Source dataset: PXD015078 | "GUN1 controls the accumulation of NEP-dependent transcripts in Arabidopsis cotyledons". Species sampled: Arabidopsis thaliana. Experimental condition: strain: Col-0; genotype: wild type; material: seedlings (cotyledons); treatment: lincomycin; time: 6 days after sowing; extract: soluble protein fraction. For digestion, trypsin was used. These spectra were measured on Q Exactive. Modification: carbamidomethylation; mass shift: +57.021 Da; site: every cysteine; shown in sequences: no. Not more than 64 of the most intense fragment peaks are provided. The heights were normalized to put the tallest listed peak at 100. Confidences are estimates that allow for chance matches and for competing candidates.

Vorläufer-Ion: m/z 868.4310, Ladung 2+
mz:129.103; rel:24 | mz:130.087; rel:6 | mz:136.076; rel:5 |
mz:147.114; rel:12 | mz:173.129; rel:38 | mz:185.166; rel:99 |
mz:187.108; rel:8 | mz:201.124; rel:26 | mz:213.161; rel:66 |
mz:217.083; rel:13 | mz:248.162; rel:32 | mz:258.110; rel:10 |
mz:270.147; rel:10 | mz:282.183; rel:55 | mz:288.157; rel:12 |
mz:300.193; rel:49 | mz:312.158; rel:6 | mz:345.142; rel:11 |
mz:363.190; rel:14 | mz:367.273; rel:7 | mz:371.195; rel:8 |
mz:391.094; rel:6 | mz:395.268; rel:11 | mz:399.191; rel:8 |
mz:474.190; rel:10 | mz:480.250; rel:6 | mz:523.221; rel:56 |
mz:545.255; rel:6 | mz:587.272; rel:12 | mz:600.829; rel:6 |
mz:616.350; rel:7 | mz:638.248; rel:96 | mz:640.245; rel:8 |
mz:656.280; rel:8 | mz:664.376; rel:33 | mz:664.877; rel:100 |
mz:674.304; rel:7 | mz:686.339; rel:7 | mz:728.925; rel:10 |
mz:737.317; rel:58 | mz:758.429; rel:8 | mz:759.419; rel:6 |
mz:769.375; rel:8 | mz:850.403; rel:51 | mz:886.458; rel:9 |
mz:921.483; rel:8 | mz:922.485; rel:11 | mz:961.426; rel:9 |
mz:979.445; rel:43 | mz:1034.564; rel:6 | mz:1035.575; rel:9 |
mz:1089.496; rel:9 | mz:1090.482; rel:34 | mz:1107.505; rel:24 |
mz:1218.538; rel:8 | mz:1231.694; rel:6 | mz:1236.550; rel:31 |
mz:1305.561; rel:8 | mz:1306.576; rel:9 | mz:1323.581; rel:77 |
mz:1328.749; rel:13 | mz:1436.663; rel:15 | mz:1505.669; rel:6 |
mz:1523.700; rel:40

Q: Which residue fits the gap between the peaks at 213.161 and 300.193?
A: That is a gap of 87.032, so it matches serine (S) (residue mass 87.032).

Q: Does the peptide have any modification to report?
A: No reportable modification.

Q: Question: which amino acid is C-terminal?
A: Residue: lysine (K).

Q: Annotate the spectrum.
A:
  147.114 y1 +K
  248.162 y2 +T
  363.190 y3 +D
  523.221 y4 +C
  638.248 y5 +D
  737.317 y6 +V
  850.403 y7 +L
  979.445 y8 +E
  1107.505 y9 +Q
  1236.550 y10 +E
  1323.581 y11 +S
  1436.663 y12 +L
  1523.700 y13 +S
  213.161 b2 +LV
  300.193 b3 +S
  886.458 b8
  129.103 y1-H2O
  130.087 y1-NH3
  961.426 y8-H2O
  1089.496 y9-H2O
  1090.482 y9-NH3
  545.255 y9-H2O++
  1218.538 y10-H2O
  1305.561 y11-H2O
  282.183 b3-H2O
  395.268 b4-H2O
  185.166 a2
  173.129 int(SL-CO)
  187.108 int(VS)
  201.124 int(SL)
  217.083 int(SE)
  258.110 int(EQ)
  270.147 int(SLS-H2O)
  288.157 int(SLS)
  345.142 int(SEQ)
  371.195 int(QEL)
  391.094 int(DCD)

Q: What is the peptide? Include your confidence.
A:
* LVSLSEQELVDCDTK [very strong, 99%]

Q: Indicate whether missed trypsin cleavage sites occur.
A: No site was missed.

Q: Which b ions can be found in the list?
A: b2, b3 and b8.

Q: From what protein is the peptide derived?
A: KDEL-tailed cysteine endopeptidase CEP2 (CEP2, Q9STL4), residues 172 to 186 (other genes whose proteins hold it: 1).

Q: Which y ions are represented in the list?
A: y1, y2, y3, y4, y5, y6, y7, y8, y9, y10, y11, y12 and y13.